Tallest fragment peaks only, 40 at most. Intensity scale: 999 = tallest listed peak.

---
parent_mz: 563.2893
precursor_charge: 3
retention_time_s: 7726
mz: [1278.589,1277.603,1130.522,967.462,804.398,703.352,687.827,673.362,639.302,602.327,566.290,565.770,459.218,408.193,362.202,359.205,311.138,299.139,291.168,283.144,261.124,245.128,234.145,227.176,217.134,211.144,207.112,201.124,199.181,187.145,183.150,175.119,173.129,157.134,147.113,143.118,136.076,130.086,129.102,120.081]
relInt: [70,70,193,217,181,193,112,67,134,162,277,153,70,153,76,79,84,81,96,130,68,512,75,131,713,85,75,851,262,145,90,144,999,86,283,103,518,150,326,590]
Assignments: 147.11 is y(1), 234.15 is y(2), 291.17 is y(3), 362.20 is y(4), 566.29 is y(6), 703.35 is y(7), 804.40 is y(8), 967.46 is y(9), 1130.52 is y(10), 565.77 is y(10) 2+, 1277.60 is y(11), 639.30 is y(11) 2+, 687.83 is y(12) 2+, 201.12 is b(2), 129.10 is y(1)-H2O, 130.09 is y(1)-NH3, 173.13 is a(2), 183.15 is IP-CO internal, 199.18 is LI-CO internal, 211.14 is IP internal, 217.13 is PF-CO internal, 227.18 is LI internal, 245.13 is PF internal, 283.14 is FY-CO internal, 311.14 is FY internal, 408.19 is PFY internal, 120.08 is F immonium, 136.08 is Y immonium
Best hit: SLIPFYYTHGFAGSK (99%)
Modifications: none; Cleavages seen: 12 of 14; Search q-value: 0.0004; Specificity: one end was not made by the enzyme

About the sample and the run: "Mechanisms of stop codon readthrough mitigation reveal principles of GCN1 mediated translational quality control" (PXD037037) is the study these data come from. Species in the dataset: Caenorhabditis elegans and Homo sapiens. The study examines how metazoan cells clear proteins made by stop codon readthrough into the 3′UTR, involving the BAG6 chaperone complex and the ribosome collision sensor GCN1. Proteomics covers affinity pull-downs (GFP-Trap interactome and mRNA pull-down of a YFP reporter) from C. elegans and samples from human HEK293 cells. Enzymatic digestion was performed using trypsin. Acquired on Q Exactive HF with HCD.